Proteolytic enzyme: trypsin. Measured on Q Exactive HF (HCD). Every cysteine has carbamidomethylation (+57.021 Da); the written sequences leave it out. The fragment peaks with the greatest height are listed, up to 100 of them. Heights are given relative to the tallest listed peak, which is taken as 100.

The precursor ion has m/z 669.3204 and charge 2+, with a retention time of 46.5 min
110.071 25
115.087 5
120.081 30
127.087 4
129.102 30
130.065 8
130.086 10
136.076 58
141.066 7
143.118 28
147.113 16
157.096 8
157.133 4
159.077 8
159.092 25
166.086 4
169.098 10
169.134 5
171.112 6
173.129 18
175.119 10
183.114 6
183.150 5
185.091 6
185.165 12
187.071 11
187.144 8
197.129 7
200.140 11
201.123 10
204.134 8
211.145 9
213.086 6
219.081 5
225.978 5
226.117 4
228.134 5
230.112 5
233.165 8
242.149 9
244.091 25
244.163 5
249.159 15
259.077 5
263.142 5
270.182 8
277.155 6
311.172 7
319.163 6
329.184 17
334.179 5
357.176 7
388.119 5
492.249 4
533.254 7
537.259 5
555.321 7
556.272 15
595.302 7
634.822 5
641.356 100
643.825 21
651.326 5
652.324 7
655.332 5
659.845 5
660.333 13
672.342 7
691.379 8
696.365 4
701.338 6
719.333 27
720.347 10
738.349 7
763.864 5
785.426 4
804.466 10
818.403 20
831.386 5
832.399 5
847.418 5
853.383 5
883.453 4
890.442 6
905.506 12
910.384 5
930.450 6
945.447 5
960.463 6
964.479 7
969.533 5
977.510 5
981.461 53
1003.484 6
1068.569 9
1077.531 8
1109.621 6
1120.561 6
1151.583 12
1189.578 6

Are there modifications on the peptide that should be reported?
No modification to report.

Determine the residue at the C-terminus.
Residue: lysine (K).

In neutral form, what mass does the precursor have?
Applying (m/z − 1.00728) × 2 yields 1336.626 Da.

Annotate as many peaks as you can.
- 147.113: y1
- 204.134: y2
- 319.163: y3
- 533.254: y5
- 719.333: y6
- 818.403: y7
- 981.461: y8
- 1151.583: y10
- 187.071: b2
- 244.091: b3
- 357.176: b4
- 129.102: y1-18
- 130.086: y1-17
- 701.338: y6-18
- 1077.531: y9-17
- 159.077: a2
- 329.184: a4
- 136.076: imm(Y)
- 159.092: imm(W)

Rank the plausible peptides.
#1 GEGIYVWDVDGK 99%

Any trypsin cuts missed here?
It has none.

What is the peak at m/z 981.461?
You are looking at y8 at m/z 981.461, which corresponds to the last 8 residues (YVWDVDGK), charge 1+.

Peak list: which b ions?
b2, b3 and b4.